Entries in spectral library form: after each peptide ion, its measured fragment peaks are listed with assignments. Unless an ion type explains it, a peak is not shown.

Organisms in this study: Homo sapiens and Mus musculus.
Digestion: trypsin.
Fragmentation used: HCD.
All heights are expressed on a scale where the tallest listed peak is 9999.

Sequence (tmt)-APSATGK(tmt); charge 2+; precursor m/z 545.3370
157.096; 148 [internal PS-CO],
167.081; 157 [internal PS-H2O],
185.092; 319 [internal PS],
230.170; 9999 [tag ion],
238.118; 173 [internal PSA-H2O],
256.128; 153 [internal PSA],
273.212; 4517 [a1+],
301.207; 6882 [b1+],
376.275; 1429 [y1+],
395.236; 573 [y6++],
398.260; 233 [b2+],
433.297; 1635 [y2+],
457.295; 258 [a3+],
485.291; 306 [b3+],
528.332; 302 [a4+],
534.344; 1611 [y3+],
536.329; 386 [prec-H2O++],
556.328; 545 [b4+],
605.380; 1014 [y4+],
657.374; 384 [b5+],
692.412; 1147 [y5+],
771.458; 422 [y6-H2O+],
789.465; 8216 [y6+]
Conf.: high

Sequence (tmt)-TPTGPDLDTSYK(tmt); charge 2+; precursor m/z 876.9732
136.076; 268 [immonium Y],
171.113; 369 [internal PT-CO],
199.107; 273 [internal PT],
213.086; 372 [internal PD],
230.170; 9999 [tag ion],
270.108; 785 [internal GPD],
303.223; 3166 [a1+],
326.171; 292 [internal PDL],
331.217; 5200 [b1+],
371.156; 479 [internal TGPD],
376.275; 2541 [y1+],
441.198; 564 [internal PDLD],
468.209; 538 [internal PTGPD],
501.320; 335 [a3+],
529.317; 745 [b3+],
539.337; 1684 [y2+],
581.288; 284 [internal PTGPDL],
586.338; 676 [b4+],
626.369; 1566 [y3+],
711.863; 729 [y11++],
727.415; 3794 [y4+],
798.413; 1643 [b6+],
842.439; 1468 [y5+],
867.954; 253 [prec-H2O++],
911.504; 242 [b7+],
955.522; 1886 [y6+],
1026.516; 1167 [b8+],
1070.544; 405 [y7+],
1167.593; 1043 [y8+],
1206.628; 245 [y9-H2O+],
1224.620; 1247 [y9+],
1307.652; 291 [y10-H2O+],
1325.659; 459 [y10+],
1404.691; 271 [y11-H2O+],
1422.712; 2046 [y11+]
Conf.: high

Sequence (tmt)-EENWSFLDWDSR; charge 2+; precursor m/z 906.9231
120.080; 497 [immonium F],
158.092; 544 [y1-NH3+],
159.091; 885 [immonium W],
175.119; 1131 [y1+],
230.170; 2466 [tag ion],
244.139; 270 [y2-H2O+],
245.124; 687 [y2-NH3+],
262.151; 9999 [y2+],
274.119; 244 [internal WS],
302.113; 272 [internal DW],
331.218; 925 [a1+],
359.213; 1763 [b1+],
360.150; 434 [y3-NH3+],
376.187; 201 [internal FLD],
377.178; 383 [y3+],
417.141; 208 [internal DWD],
460.261; 792 [a2+],
488.255; 1300 [b2+],
546.229; 304 [y4-NH3+],
563.258; 3745 [y4+],
574.305; 494 [a3+],
602.298; 1854 [b3+],
678.284; 341 [y5+],
760.383; 1166 [a4+],
788.377; 995 [b4+],
791.373; 274 [y6+],
847.415; 280 [a5+],
857.397; 589 [b5-H2O+],
875.411; 1638 [b5+],
897.919; 319 [prec-H2O++],
938.428; 242 [y7+],
994.480; 422 [a6+],
1004.469; 366 [b6-H2O+],
1022.478; 1089 [b6+],
1025.465; 639 [y8+],
1135.556; 627 [b7+],
1211.547; 428 [y9+],
1250.589; 1876 [b8+],
1325.594; 476 [y10+],
1454.622; 386 [y11+],
1551.694; 899 [b10+]
Conf.: high

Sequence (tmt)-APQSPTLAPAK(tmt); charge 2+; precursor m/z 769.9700
181.098; 399 [internal PT-H2O],
199.107; 615 [internal PT],
226.117; 1438 [internal PQ],
230.169; 9999 [tag ion],
273.211; 3960 [a1+],
301.206; 5478 [b1+],
313.149; 1493 [internal PQS],
376.275; 3654 [y1+],
447.311; 520 [y2+],
498.324; 958 [a3+],
526.316; 1550 [b3+],
544.363; 8749 [y3+],
585.352; 865 [a4+],
613.350; 1887 [b4+],
615.400; 3523 [y4+],
811.448; 1139 [b6+],
896.534; 739 [a7+],
924.532; 1467 [b7+],
926.582; 2695 [y7+],
995.566; 1999 [b8+],
1013.620; 700 [y8+],
1238.718; 1477 [y10+]
Conf.: high

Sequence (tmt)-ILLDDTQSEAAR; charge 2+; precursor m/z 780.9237
158.092; 832 [y1-NH3+],
175.119; 3017 [y1+],
217.081; 255 [internal DT],
229.130; 329 [y2-NH3+],
230.114; 327 [internal TQ],
230.170; 9999 [tag ion],
246.154; 267 [y2+],
288.118; 283 [internal SEA],
300.166; 564 [y3-NH3+],
315.259; 3436 [a1+],
317.193; 1577 [y3+],
343.254; 4525 [b1+],
456.338; 2513 [b2+],
533.265; 405 [y5+],
569.421; 1394 [b3+],
661.325; 317 [y6+],
684.448; 1781 [b4+],
762.371; 4114 [y7+],
771.917; 773 [prec-H2O++],
772.408; 420 [prec-NH3++],
799.472; 2279 [b5+],
877.396; 2476 [y8+],
882.513; 281 [b6-H2O+],
900.519; 834 [b6+],
992.422; 1149 [y9+],
1028.564; 380 [b7+],
1105.504; 1384 [y10+],
1115.597; 338 [b8+],
1200.588; 363 [y11-H2O+],
1218.587; 2765 [y11+],
1244.644; 538 [b9+]
Conf.: high